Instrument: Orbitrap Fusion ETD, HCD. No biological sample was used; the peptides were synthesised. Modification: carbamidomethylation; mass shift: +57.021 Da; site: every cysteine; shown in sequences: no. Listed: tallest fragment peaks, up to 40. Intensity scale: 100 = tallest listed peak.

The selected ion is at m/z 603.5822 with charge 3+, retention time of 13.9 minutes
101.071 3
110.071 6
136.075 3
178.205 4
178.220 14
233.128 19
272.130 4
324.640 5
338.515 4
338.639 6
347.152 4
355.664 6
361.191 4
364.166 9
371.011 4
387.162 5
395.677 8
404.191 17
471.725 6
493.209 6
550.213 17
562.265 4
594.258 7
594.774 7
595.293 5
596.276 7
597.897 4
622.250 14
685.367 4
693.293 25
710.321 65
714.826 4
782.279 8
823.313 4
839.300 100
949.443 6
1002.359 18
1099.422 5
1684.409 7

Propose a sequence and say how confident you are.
{"ISHSGNNPYGCEECGK": "99%"}

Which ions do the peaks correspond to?
839.300 → y7+
710.321 → b7+
693.293 → b7-NH3+
1002.359 → y8+
550.213 → y9++
404.191 → b8++
622.250 → y5+
364.166 → y3+
395.677 → b8-NH3++
782.279 → y6+
596.276 → b6+
493.209 → y4+
355.664 → b7++
110.071 → immonium H
1099.422 → y9+
823.313 → b15-NH3++
136.075 → immonium Y

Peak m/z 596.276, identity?
That peak, m/z 596.276, is b6+: the first 6 residues (ISHSGN), charge 1+.